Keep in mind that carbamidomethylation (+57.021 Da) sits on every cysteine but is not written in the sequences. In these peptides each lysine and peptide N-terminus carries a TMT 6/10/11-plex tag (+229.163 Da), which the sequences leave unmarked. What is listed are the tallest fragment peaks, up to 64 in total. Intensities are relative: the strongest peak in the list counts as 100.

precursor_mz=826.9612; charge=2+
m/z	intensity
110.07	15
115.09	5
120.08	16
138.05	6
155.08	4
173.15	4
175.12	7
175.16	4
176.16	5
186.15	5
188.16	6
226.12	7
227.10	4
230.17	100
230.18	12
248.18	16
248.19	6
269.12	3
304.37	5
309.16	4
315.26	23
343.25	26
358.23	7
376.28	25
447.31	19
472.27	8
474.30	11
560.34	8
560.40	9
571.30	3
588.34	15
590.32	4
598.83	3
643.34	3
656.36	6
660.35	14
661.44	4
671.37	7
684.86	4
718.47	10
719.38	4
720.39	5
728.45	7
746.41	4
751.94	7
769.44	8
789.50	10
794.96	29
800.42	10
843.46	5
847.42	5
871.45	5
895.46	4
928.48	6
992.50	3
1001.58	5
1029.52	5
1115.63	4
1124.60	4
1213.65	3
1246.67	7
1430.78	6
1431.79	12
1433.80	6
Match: IMNM(ox)EAGTLAK
Conf.: 0.99
Modifications: oxidation on M4; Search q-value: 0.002; Organism: Homo sapiens; Precursor neutral mass: 1651.908 Da; Order not fixed by the main ion series: M4-E5
Annotation: cleaved tag (230.17) | a1 (315.26) | b1 (343.25) | y1 (376.28) | y2 (447.31) | b2 (474.30) | a3 (560.34) | y3 (560.40) | b3 (588.34) | y9^2+ (590.32) | y4 (661.44) | b4-64 (671.37) | y5 (718.47) | y6 (789.50) | p-64^2+ (794.96) | b5-64 (800.42) | b6-64 (871.45) | b7-64 (928.48) | y8-64 (1001.58) | b8-64 (1029.52) | y9-64 (1115.63) | b10-64 (1213.65) | y10-64 (1246.67)

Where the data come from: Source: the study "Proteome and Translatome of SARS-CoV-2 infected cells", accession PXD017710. Sample: Homo sapiens. Sample conditions: run type: fraction series; material: cells; fraction: 6. The protein sample was treated with trypsin for digestion. MS/MS on Q Exactive HF, fragmentation by HCD.